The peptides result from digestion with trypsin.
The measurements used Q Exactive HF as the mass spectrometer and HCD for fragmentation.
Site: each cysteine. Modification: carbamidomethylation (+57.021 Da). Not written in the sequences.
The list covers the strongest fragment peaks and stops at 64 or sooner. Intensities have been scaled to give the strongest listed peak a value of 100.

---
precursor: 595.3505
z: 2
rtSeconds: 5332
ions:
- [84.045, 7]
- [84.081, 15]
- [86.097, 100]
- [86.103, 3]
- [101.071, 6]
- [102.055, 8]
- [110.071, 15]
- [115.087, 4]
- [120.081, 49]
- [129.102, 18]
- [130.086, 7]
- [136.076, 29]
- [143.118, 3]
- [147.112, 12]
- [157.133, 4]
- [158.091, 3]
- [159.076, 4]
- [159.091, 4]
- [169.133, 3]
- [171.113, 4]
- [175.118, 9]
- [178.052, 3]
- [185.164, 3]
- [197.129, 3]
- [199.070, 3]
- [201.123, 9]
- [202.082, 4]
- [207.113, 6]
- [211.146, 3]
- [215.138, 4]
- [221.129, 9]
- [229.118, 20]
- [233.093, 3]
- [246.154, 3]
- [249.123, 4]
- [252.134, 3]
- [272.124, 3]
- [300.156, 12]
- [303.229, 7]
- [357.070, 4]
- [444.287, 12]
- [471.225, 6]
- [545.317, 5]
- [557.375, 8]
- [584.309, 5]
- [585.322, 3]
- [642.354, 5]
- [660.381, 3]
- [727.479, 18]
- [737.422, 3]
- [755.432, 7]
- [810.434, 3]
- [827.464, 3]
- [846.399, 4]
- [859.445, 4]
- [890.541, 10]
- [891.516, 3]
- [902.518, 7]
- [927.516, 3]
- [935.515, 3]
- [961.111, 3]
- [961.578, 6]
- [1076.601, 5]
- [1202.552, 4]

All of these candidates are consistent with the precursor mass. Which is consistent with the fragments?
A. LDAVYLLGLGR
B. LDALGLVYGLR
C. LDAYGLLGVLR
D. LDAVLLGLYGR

LDAYGLLGVLR, candidate C. How many b and y ions match? 6 for A, 6 for B, 9 for C and 6 for D.

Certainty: 0.99
Peak identities: 86.097 = immonium L/I | 136.076 = immonium Y | 229.118 = b2 | 727.479 = y7 | 444.287 = y4 | 300.156 = b3 | 890.541 = y8 | 175.118 = y1 | 201.123 = a2 | 557.375 = y5 | 961.578 = y9 | 1076.601 = y10 | 171.113 = internal GL | 143.118 = internal GL-CO | 158.091 = y1-NH3